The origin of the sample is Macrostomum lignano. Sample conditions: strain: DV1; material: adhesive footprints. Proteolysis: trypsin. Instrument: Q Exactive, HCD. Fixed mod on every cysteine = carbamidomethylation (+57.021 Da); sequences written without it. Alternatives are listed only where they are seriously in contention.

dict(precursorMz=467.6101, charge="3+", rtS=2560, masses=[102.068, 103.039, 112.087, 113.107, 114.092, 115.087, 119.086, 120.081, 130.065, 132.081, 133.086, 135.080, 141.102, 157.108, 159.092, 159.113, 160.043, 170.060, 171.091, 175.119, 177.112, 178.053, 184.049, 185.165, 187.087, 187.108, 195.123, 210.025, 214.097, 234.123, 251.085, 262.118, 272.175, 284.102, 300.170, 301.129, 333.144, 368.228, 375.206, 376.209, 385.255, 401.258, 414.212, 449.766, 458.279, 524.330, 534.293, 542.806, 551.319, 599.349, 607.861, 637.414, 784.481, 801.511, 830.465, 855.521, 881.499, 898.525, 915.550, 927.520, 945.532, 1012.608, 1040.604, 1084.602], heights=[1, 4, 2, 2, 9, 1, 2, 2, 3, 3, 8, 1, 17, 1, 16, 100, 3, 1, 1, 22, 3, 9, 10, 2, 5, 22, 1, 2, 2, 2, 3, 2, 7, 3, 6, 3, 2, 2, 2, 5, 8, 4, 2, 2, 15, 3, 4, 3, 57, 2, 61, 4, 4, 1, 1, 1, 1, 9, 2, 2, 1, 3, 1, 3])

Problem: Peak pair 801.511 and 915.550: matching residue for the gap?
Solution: With a residue mass of 114.043, asparagine (N) matches the gap of 114.039.

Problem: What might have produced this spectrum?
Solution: SVIWNFIRPIR
Confidence in the match: 0.99
Alternatives: n/a

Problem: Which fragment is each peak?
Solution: imm(R-NH3) (112.087) | imm(F) (120.081) | y1-H2O (157.108) | imm(W) (159.092) | a2 (159.113) | y1 (175.119) | b2 (187.108) | int(NF-CO) (234.123) | int(NF) (262.118) | int(IW-CO) (272.175) | int(IW) (300.170) | int(WN) (301.129) | y3-NH3 (368.228) | y3 (385.255) | y6²⁺ (401.258) | int(IWN) (414.212) | y7-NH3²⁺ (449.766) | y7²⁺ (458.279) | y4-NH3 (524.330) | y8-NH3²⁺ (542.806) | y8²⁺ (551.319) | y9-NH3²⁺ (599.349) | y9²⁺ (607.861) | y5-NH3 (637.414) | y6-NH3 (784.481) | y6 (801.511) | y7-NH3 (898.525) | y7 (915.550) | y8-NH3 (1084.602)

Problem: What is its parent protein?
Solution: VWFA domain-containing protein (BOX15_Mlig022224g1, A0A267GJ37), residues 117 to 127.

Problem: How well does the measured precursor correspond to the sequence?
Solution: -0.3 ppm, based on a calculated m/z of 467.6102.